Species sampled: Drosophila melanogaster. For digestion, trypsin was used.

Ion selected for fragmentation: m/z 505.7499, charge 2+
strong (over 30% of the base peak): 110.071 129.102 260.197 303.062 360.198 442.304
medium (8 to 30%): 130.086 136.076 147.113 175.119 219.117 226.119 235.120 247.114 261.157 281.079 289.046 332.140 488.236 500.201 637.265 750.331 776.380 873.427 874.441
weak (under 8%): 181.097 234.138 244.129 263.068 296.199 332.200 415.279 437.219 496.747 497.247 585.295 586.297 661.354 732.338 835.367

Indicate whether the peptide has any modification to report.
Negative.

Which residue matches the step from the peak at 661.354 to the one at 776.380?
Gap of 115.026 observed, consistent with residue mass 115.027 for aspartate (D).

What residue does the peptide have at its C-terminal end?
Lysine, written K.

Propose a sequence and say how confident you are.
HPDSEALNK (prob. 99%)

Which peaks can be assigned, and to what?
H immonium = 110.071, y1-18 = 129.102, y1-17 = 130.086, y1 = 147.113, b2 = 235.120, y2-17 = 244.129, y2 = 261.157, b3-18 = 332.140, y8^2 = 437.219, p-18^2 = 496.747, int(PDSEA) = 500.201, b6 = 637.265, y6 = 661.354, b7-18 = 732.338, b7 = 750.331, y7 = 776.380, y8 = 873.427

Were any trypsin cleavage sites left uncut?
No missed cleavages.

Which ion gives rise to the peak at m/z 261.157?
For m/z 261.157, the assignment is y2: the last 2 residues (NK), charge 1+.

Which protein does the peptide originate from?
RE67794p (Dmel\CG7246, Q9W397), residues 170 to 178.

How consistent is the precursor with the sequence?
The computed m/z is 505.7487; the error is therefore +2.3 ppm.